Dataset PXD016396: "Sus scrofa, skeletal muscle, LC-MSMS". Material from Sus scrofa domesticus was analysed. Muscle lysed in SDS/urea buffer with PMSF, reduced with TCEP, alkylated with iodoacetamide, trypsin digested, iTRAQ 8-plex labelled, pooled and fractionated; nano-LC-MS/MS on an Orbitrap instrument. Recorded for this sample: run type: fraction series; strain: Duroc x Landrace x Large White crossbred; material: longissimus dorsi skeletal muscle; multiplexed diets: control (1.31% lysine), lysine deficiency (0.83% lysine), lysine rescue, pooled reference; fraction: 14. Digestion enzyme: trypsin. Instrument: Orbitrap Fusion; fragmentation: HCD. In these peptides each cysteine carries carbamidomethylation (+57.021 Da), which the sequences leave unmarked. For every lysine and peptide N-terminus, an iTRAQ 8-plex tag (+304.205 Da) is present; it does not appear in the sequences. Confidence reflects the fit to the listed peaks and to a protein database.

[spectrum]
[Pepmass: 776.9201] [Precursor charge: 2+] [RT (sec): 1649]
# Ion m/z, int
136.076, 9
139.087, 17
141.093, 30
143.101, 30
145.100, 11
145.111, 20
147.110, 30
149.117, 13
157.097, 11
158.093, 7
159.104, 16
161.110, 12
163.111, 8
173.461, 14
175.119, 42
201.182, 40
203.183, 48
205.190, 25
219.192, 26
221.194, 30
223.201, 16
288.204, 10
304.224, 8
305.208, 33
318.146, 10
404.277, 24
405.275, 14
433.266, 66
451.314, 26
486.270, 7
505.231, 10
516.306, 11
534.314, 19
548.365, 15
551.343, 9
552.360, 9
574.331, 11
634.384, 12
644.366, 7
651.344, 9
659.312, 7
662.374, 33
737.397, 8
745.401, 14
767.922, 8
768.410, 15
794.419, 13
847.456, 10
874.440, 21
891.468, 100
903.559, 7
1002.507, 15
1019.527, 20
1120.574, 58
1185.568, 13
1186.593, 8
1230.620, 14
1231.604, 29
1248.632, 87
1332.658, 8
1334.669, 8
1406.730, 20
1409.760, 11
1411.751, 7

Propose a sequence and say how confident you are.
- QTQPGYANTLR: 99%

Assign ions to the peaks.
136.076: Imm-Y
158.093: y1-NH3
175.119: y1
288.204: y2
318.146: internal-PGY
405.275: a1
433.266: b1
486.270: y4-NH3
516.306: b2-H2O
534.314: b2
574.331: y5
634.384: a3
644.366: b3-H2O
662.374: b3
737.397: y6
767.922: p-H2O 2+
768.410: p-NH3 2+
794.419: y7
874.440: y8-NH3
891.468: y8
1002.507: y9-NH3
1019.527: y9
1120.574: y10
1248.632: b9-NH3

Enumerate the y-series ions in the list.
y1, y2, y5, y6, y7, y8, y9 and y10.

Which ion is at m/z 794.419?
m/z 794.419 is identified as y7, representing the last 7 residues (GYANTLR), charge 1+.

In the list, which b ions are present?
b1, b2 and b3.

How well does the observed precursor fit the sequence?
The calculated m/z is 776.9229, so the error is -3.6 ppm.